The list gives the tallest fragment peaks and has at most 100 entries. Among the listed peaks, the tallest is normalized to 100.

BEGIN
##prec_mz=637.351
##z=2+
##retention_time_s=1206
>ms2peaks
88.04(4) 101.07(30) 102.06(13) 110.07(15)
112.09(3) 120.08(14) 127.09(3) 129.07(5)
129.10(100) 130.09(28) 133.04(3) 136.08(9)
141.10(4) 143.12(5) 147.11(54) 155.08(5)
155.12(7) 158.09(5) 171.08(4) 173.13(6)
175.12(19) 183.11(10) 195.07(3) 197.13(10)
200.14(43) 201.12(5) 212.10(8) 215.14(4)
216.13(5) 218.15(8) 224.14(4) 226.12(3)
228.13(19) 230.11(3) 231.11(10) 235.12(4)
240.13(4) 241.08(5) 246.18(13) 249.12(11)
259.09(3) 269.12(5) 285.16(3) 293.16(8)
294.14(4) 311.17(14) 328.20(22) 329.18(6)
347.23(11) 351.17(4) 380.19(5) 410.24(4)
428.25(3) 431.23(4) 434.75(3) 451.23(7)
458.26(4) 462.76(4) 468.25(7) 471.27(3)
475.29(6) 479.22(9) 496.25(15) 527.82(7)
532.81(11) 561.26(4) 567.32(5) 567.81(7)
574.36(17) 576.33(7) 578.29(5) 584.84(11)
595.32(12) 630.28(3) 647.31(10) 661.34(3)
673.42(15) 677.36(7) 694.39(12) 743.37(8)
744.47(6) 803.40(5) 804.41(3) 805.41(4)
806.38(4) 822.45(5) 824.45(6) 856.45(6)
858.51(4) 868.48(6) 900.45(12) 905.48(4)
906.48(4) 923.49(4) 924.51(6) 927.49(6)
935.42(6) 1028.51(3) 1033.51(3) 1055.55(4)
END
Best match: (cam)-NLMNAVVQTVK (medium, 65%); or NLM(cam)NAVVQTVK (very low, 10%); or another sequence or form (very low, 25%)
The doubt is over which residue is modified.
Measured neutral mass: 1272.687 Da
Assigned peaks, taking the likeliest candidate: 147.11 = y1, 246.18 = y2, 347.23 = y3, 475.29 = y4, 574.36 = y5, 673.42 = y6, 744.47 = y7, 858.51 = y8, 285.16 = b2, 927.49 = b8, 1028.51 = b9, 129.10 = y1-H2O, 130.09 = y1-NH3, 458.26 = y4-NH3, 101.07 = immonium Q

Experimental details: In terms of species, the sample is from Homo sapiens. Conditions of this sample: strain: SW1710; material: cultured cells; genotype: HDAC5 overexpression (lentiviral); health: urothelial carcinoma; medium: DMEM GlutaMAX with 10% fetal calf serum. For digestion, trypsin was used. Instrument = Q Exactive; fragmentation = HCD.